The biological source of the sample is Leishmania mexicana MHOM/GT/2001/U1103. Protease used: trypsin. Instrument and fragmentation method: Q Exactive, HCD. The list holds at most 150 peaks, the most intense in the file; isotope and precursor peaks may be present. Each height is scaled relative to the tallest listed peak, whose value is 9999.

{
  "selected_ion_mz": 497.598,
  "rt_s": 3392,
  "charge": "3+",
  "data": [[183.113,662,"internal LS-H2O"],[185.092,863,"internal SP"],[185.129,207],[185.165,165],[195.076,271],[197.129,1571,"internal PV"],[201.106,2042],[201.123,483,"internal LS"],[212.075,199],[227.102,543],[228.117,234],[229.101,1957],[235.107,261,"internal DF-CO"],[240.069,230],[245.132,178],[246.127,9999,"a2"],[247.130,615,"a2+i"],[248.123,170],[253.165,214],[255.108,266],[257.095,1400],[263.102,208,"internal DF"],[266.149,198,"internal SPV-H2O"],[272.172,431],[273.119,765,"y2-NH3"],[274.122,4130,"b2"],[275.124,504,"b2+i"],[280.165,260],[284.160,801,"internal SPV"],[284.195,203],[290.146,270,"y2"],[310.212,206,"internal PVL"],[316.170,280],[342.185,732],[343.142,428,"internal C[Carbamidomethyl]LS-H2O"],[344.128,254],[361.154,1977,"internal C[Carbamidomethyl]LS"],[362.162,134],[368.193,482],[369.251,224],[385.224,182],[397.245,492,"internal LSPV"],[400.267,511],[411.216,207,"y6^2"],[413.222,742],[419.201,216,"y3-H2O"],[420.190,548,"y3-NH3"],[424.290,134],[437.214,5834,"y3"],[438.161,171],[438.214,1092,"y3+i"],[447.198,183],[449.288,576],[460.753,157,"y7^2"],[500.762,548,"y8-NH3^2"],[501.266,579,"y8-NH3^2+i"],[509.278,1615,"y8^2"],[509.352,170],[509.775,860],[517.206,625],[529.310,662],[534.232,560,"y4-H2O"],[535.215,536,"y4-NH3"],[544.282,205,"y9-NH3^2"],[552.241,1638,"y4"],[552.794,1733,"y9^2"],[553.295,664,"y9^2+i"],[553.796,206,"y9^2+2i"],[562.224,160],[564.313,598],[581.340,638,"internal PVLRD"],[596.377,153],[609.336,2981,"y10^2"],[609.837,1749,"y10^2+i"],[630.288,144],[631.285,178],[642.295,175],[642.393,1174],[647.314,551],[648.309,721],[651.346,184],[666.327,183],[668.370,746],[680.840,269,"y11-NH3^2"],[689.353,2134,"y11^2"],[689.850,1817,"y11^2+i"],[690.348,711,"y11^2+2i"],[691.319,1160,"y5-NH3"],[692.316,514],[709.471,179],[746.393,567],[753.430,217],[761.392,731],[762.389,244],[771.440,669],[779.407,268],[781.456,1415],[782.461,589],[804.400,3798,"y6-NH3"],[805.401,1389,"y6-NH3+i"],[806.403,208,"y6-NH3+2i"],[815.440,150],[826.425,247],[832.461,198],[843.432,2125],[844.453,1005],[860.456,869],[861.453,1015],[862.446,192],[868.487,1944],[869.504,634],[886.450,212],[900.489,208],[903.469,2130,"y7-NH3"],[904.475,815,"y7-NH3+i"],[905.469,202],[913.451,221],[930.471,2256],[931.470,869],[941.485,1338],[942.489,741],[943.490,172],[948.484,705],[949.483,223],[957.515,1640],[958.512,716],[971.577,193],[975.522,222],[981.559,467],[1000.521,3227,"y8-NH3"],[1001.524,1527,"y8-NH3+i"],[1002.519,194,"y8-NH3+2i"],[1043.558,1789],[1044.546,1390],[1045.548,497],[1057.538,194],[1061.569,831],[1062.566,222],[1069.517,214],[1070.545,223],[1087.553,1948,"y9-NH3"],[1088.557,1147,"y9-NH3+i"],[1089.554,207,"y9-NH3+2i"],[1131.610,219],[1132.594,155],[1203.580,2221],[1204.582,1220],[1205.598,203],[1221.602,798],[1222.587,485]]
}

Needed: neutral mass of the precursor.
The neutral mass is 1489.772 Da, from (m/z − 1.00728) × 3.

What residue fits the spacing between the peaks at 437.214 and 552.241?
The observed gap, 115.027, agrees with the residue mass of aspartate (D), 115.027.

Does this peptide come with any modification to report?
Yes. Present: carbamidomethylation on C2.

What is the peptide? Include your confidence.
IC[Carbamidomethyl]LSPVLRDFDR (almost certain)

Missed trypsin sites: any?
Missed cleavages: 1; C-terminal to R8.

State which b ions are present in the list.
b2.